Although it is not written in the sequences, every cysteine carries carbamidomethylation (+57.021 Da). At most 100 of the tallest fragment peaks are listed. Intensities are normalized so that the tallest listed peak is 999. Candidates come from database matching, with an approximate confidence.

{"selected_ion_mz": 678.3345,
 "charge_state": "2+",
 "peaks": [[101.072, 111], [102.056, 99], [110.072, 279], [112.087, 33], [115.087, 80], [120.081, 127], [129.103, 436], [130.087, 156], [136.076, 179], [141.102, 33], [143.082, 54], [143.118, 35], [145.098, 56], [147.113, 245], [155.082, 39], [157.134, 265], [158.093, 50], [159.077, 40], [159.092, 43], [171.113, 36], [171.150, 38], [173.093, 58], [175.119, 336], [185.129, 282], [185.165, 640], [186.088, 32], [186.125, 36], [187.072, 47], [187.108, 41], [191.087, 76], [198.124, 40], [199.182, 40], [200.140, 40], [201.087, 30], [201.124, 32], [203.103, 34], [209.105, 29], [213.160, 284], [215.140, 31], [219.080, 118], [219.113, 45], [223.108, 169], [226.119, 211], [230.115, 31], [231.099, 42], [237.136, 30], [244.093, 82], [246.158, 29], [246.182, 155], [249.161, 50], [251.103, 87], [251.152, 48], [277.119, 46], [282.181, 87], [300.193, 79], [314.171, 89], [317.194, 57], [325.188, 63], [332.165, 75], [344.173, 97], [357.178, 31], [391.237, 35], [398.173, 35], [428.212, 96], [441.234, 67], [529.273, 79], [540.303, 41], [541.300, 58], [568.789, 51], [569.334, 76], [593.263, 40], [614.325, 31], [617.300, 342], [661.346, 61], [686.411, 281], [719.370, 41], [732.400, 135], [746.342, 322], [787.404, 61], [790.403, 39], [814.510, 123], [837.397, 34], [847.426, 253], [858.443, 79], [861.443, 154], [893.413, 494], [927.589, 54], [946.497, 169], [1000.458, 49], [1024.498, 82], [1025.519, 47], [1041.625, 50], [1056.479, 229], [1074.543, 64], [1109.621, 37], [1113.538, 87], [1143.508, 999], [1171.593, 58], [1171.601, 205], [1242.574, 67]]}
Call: IVSYFEGNEAAR
Assignment confidence: 99%
Precursor error: +2.0 ppm
Share of listed intensity explained: 39%
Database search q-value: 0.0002
Protein: Ribosomal RNA small subunit methyltransferase I (rsmI, A0ABY3Z4U2)
Peak labels: 102.056 immonium E | 112.087 immonium R-NH3 | 120.081 immonium F | 136.076 immonium Y | 158.093 y1-NH3 | 175.119 y1 | 185.165 a2 | 213.160 b2 | 246.158 y2 | 282.181 b3-H2O | 300.193 b3 | 317.194 y3 | 398.173 SYF internal | 617.300 y6 | 746.342 y7 | 893.413 y8 | 1056.479 y9 | 1143.508 y10 | 1242.574 y11

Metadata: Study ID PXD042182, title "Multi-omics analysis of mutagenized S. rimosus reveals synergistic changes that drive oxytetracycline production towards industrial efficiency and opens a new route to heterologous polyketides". This one is from Streptomyces rimosus subsp. rimosus. Sample conditions: material: cells. Protease: trypsin. Measurements were performed with Q Exactive HF as the instrument. Note that fragments of known charge are reported as if singly charged.